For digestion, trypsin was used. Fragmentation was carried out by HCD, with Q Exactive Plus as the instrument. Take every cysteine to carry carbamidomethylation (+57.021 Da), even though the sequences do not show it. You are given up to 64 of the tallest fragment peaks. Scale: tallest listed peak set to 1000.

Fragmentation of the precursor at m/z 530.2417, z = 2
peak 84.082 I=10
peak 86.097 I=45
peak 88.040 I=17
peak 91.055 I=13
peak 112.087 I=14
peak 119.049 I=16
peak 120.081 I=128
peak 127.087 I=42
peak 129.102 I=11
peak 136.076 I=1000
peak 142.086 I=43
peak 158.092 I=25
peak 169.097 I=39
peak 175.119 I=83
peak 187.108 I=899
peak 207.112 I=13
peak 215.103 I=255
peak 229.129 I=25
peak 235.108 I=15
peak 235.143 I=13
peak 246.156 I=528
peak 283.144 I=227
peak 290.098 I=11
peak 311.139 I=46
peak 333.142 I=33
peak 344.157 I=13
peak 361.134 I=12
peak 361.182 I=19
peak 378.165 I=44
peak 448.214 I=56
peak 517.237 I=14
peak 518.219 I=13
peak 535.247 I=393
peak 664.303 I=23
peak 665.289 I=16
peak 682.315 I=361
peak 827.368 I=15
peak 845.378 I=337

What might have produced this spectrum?
DVYFSSDAR, probability 99%

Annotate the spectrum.
88.040: a(1)
112.087: Imm-R-NH3
120.081: Imm-F
136.076: Imm-Y
158.092: y(1)-NH3
175.119: y(1)
187.108: a(2)
207.112: internal-FS-CO
215.103: b(2)
229.129: y(2)-NH3
235.108: internal-FS
246.156: y(2)
283.144: internal-YF-CO
290.098: internal-SSD
311.139: internal-YF
344.157: y(3)-NH3
361.134: internal-SSDA
361.182: y(3)
378.165: b(3)
448.214: y(4)
517.237: y(5)-H2O
518.219: y(5)-NH3
535.247: y(5)
664.303: y(6)-H2O
665.289: y(6)-NH3
682.315: y(6)
827.368: y(7)-H2O
845.378: y(7)

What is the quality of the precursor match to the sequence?
Against the calculated m/z of 530.2407, the error is +1.8 ppm.

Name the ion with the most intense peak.
m/z: 136.076 | Ion: Imm-Y | Description: the immonium ion of tyrosine

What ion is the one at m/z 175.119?
The peak at m/z 175.119 belongs to y(1), i.e. the last residue (R), charge 1+.